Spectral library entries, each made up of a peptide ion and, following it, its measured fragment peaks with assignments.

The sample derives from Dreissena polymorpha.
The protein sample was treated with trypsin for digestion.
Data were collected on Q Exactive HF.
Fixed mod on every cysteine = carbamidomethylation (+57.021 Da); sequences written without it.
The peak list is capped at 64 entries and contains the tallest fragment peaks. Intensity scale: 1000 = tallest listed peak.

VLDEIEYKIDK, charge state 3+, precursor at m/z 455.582
102.055 [121] "immonium E"
110.072 [317]
120.081 [471]
129.102 [1000] "y1-H2O"
130.086 [269] "y1-NH3"
136.076 [266] "immonium Y"
147.113 [378] "y1"
159.113 [105]
175.119 [224]
181.060 [115]
183.113 [79]
185.165 [583] "a2"
197.128 [229]
201.123 [274]
215.139 [105]
217.081 [427]
229.118 [320]
239.162 [399]
243.133 [95]
245.077 [587]
262.140 [96] "y2"
292.167 [78]
358.161 [281] "LDE internal"
375.226 [93] "y3"
398.251 [66]
503.322 [77] "y4"
516.280 [115]
538.271 [75]
666.381 [354] "y5"
777.405 [115] "y6-H2O"
795.427 [453] "y6"
908.528 [170]
909.512 [92]
Assignment confidence: 0.99

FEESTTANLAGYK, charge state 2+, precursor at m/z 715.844
101.071 [16]
102.055 [81] "immonium E"
103.055 [45]
110.072 [94]
120.081 [1000] "immonium F"
127.087 [67]
129.102 [174] "y1-H2O"
130.086 [66] "y1-NH3"
133.043 [14]
136.076 [64] "immonium Y"
147.113 [131] "y1"
171.076 [20] "ST-H2O internal"
175.119 [16]
185.091 [18]
186.091 [136]
189.086 [18] "ST internal"
196.145 [20]
197.129 [45]
199.071 [23] "ES-H2O internal"
200.140 [17] "NL-CO internal"
204.102 [16]
213.087 [19]
217.082 [14] "ES internal"
218.149 [21]
228.133 [24] "NL internal"
229.129 [19]
241.081 [60] "EE-H2O internal"
242.149 [24] "LAG internal"
249.123 [890] "a2"
259.093 [46] "EE internal"
277.118 [507] "b2"
282.109 [14]
287.134 [36] "TAN internal"
299.172 [40] "ANL internal"
300.119 [16]
310.102 [14]
310.176 [66] "y2"
328.114 [19] "EES-H2O internal"
346.124 [22] "EES internal"
367.198 [181] "y3"
383.157 [19]
398.243 [72]
406.161 [95] "b3"
438.236 [221] "y4"
475.244 [38]
551.317 [68] "y5"
665.363 [132] "y6"
693.395 [19]
699.328 [22]
711.406 [14]
736.398 [186] "y7"
824.487 [46]
837.448 [231] "y8"
852.426 [41]
938.493 [148] "y9"
949.473 [80]
973.447 [18]
1008.497 [14] "y10-NH3"
1025.526 [209] "y10"
1118.549 [14]
1136.539 [69]
1154.566 [221] "y11"
1265.617 [15]
1283.620 [15] "y12"
Assignment confidence: 0.99

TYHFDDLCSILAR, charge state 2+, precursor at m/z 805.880
112.087 [85] "immonium R-NH3"
120.081 [899] "immonium F"
127.087 [158]
129.103 [658]
130.086 [120]
136.075 [906] "immonium Y"
143.119 [96]
147.113 [139]
157.133 [94]
159.092 [173]
167.082 [135]
175.119 [1000] "y1"
183.149 [107]
185.165 [464]
213.159 [156]
215.140 [84]
216.097 [122]
237.123 [343] "a2"
254.150 [96]
257.140 [295] "HF-CO internal"
261.157 [107]
285.135 [283] "HF internal"
350.135 [89]
358.209 [330]
384.164 [111] "b3-H2O"
402.178 [666] "b3"
660.382 [110]
673.828 [477] "y11++"
719.391 [95] "y6"
773.874 [743]
832.469 [286] "y7"
894.458 [110]
914.406 [122]
947.500 [163] "y8"
1040.547 [104]
1062.529 [708] "y9"
1209.599 [824] "y10"
1346.651 [118] "y11"
Assignment confidence: 0.90

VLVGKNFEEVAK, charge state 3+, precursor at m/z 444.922
101.071 [146]
102.055 [62] "immonium E"
110.072 [73]
116.070 [24]
120.081 [106] "immonium F"
129.066 [59]
129.091 [21]
129.102 [581] "y1-H2O"
130.086 [148] "y1-NH3"
136.075 [20]
147.113 [274] "y1"
149.045 [119]
158.092 [26]
167.055 [186]
175.119 [280]
183.113 [50]
185.165 [382] "a2"
186.124 [172]
197.128 [63]
200.139 [21] "y2-H2O"
201.124 [78] "y2-NH3"
213.160 [94] "b2"
213.221 [56]
215.139 [59]
216.134 [84]
218.150 [101] "y2"
223.063 [21]
225.043 [61]
226.118 [41]
229.118 [45]
244.092 [50]
244.164 [64]
262.117 [20]
269.123 [19]
270.125 [34]
276.166 [21]
287.134 [24]
304.160 [136]
315.166 [22]
317.218 [25] "y3"
324.985 [25]
341.017 [110]
342.997 [49]
359.028 [1000]
403.230 [125]
441.207 [24]
459.219 [95]
511.269 [26] "y9++"
514.264 [37]
520.202 [50] "NFEE internal"
532.283 [60]
544.307 [45]
554.290 [41]
560.801 [24] "y10++"
572.306 [98]
575.302 [47] "y5"
629.288 [70]
645.392 [21]
646.311 [137]
722.369 [64] "y6"
759.387 [20]
819.391 [20] "y7-NH3"
836.412 [111] "y7"
1021.523 [53] "y9"
Assignment confidence: 0.99

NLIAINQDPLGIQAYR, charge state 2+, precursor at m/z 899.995
127.087 [18]
129.102 [86]
133.042 [15]
136.075 [77] "immonium Y"
138.055 [19]
141.102 [14]
143.118 [14] "LG-CO internal"
147.113 [36]
155.118 [19]
157.133 [46] "IA-CO internal"
159.092 [58]
171.112 [15] "LG internal"
175.119 [123] "y1"
183.112 [28]
183.149 [18] "PL-CO internal"
185.128 [61] "IA internal"
199.181 [19] "LI-CO internal"
200.139 [359] "a2"
201.124 [20]
211.144 [18] "PL internal"
215.138 [14]
227.175 [36] "LI internal"
228.134 [421] "b2"
229.118 [19]
242.150 [15] "IQ internal"
243.108 [44] "NQ internal"
244.094 [13] "QD internal"
282.182 [34]
298.212 [38] "LIA internal"
299.171 [83] "AIN internal"
313.223 [57] "a3"
323.210 [24] "b3-H2O"
324.191 [53] "b3-NH3"
338.181 [45] "y2"
341.218 [394] "b3"
358.135 [37] "NQD internal"
367.233 [17]
395.227 [43] "b4-NH3"
409.218 [49] "y3"
412.255 [251] "b4"
525.342 [16] "b5"
537.278 [117] "y4"
542.253 [17]
707.381 [99] "y6"
736.377 [15]
785.914 [55]
883.442 [17]
891.456 [36]
917.521 [1000] "y8"
941.546 [12]
1014.553 [13]
1026.562 [19]
1032.549 [177] "y9"
1143.577 [40] "y10-NH3"
1160.606 [101] "y10"
1188.580 [22]
1257.631 [56] "y11-NH3"
1274.651 [333] "y11"
1286.601 [15]
1387.728 [174] "y12"
1441.735 [35] "y13-NH3"
1442.789 [13]
1458.769 [254] "y13"
1571.848 [41] "y14"
Assignment confidence: 0.99

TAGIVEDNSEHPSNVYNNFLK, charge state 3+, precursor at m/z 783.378
171.113 [130]
173.092 [480] "b2"
175.118 [189]
181.097 [178]
185.129 [240]
185.165 [141]
199.107 [62]
201.123 [127]
212.103 [52] "b3-H2O"
213.159 [61]
213.726 [182]
230.114 [1000] "b3"
233.150 [163]
234.125 [59]
235.119 [57]
260.197 [143] "y2"
272.170 [65]
314.171 [70]
315.204 [409] "a4"
343.196 [125] "b4"
407.262 [53] "y3"
521.310 [104] "y4"
541.348 [105]
608.301 [207]
617.303 [69]
635.351 [69] "y5"
666.839 [72] "y11++"
712.258 [58]
771.454 [134]
798.414 [130] "y6"
811.321 [163]
832.390 [110]
903.439 [55]
952.992 [61]
953.932 [113] "y16++"
1002.531 [52]
1003.467 [226] "y17++"
1033.484 [65]
1034.500 [270]
1035.509 [355]
1036.491 [138]
1050.497 [129]
1060.506 [67]
1088.517 [54] "y19++"
1089.532 [56]
1098.566 [61] "y9"
1101.509 [58] "b20++"
1109.473 [53]
1178.568 [172]
1189.569 [55]
1195.609 [725] "y10"
1208.512 [53]
1214.586 [104]
1215.591 [394]
1232.607 [62]
1233.608 [321]
1234.593 [141]
1288.633 [70]
1303.674 [64]
1304.679 [444]
1306.643 [110]
1331.663 [155]
1332.663 [640] "y11"
1442.746 [217]
Assignment confidence: 0.99